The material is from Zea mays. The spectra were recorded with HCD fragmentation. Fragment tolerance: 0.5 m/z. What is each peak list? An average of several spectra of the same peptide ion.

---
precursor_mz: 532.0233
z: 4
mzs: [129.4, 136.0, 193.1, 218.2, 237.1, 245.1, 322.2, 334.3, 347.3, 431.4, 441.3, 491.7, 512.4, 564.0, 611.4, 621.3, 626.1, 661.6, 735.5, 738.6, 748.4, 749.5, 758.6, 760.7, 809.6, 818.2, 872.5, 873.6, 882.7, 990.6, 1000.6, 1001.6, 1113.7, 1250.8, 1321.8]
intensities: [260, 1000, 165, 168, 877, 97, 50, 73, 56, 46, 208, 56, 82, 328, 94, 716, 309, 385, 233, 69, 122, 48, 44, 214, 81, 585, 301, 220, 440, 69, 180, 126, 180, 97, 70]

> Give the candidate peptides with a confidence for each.
YTPEDVVAHIQHLFEGAAK
Estimated probability: 99%
Other contenders: none

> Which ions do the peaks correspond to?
{"imm Y": 136.0, "a2": 237.1, "y17+++": 621.3, "y15++": 818.2, "y16++": 882.7, "y12++": 661.6, "y11++": 626.1, "y8": 872.5, "y7": 735.5, "y14++": 760.7, "y12+++": 441.3, "y10": 1113.7, "y9": 1000.6, "y2": 218.2, "y9 iso1": 1001.6, "y11": 1250.8, "a3": 334.3, "y12": 1321.8, "y9-H2O++": 491.7}